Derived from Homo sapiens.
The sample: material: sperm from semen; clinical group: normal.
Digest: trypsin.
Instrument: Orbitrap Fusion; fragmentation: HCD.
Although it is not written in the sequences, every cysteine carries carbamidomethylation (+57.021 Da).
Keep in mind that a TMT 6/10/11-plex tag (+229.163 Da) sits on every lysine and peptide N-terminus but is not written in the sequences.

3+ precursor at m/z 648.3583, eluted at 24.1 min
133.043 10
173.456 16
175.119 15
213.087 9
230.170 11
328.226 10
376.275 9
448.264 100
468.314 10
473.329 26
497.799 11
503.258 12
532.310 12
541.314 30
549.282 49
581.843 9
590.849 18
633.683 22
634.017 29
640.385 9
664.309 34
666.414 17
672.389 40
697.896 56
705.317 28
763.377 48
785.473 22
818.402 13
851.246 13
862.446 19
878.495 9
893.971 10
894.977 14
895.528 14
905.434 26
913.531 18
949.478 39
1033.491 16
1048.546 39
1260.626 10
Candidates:
* RVPTPDVSVVDLTCR (0.99)
PTMs: only the fixed ones; Chemical formula: C80[13C]4H144N23[15N]O26S; Monoisotopic mass: 1942.0509 Da; Error: +1.1 ppm; Source protein: Glyceraldehyde-3-phosphate dehydrogenase, testis-specific (GAPDHS, O14556); Protein positions: 306-320; Protein's organism: Homo sapiens; Order not fixed by the main ion series: R1-T4, P5-D6, L12-C14
Fragment assignments:
C(cam) immonium: 133.043
y1: 175.119
int(PD): 213.087
intact tag: 230.170
b6 2+: 448.264
b2-NH3: 468.314
b7 2+: 497.799
b8-H2O 2+: 532.310
b8 2+: 541.314
y4: 549.282
b9-H2O 2+: 581.843
b9 2+: 590.849
b10 2+: 640.385
y5: 664.309
b4-NH3: 666.414
b11 2+: 697.896
y6: 763.377
y7: 862.446
b6-NH3: 878.495
b6: 895.528
y8: 949.478
y9: 1048.546
y11: 1260.626